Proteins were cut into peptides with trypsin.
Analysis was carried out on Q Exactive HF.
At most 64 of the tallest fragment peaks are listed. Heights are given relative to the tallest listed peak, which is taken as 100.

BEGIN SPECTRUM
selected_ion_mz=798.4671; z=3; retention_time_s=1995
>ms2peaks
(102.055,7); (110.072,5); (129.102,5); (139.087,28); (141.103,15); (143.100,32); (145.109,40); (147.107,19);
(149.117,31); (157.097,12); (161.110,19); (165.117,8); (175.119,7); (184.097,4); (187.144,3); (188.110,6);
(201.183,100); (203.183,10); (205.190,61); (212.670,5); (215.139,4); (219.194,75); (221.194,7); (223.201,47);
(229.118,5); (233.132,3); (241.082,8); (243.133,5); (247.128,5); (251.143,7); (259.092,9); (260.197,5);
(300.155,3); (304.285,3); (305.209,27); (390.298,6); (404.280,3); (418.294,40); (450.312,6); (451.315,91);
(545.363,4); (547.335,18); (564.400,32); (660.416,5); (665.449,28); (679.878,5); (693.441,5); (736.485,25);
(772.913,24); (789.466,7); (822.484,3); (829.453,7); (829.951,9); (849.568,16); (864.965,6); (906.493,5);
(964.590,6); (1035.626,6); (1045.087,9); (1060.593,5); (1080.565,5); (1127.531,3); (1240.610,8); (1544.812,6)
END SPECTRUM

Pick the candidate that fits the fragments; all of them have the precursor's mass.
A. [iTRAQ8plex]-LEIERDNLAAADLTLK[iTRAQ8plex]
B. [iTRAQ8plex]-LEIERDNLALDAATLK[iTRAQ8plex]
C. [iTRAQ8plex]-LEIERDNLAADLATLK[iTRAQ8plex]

C ([iTRAQ8plex]-LEIERDNLAADLATLK[iTRAQ8plex]).

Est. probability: 99%
Labelled peaks:
- 102.055: E immonium
- 300.155: internal-ADL
- 305.209: intact tag
- 390.298: a1
- 418.294: b1
- 451.315: y1
- 547.335: b2
- 564.400: y2
- 660.416: b3
- 665.449: y3
- 679.878: b9++
- 736.485: y4
- 772.913: b11++
- 789.466: b4
- 829.453: b12++
- 829.951: b12++ iso1
- 849.568: y5
- 864.965: b13++
- 906.493: b14-H2O++
- 964.590: y6
- 1035.626: y7
- 1060.593: b6
- 1544.812: b11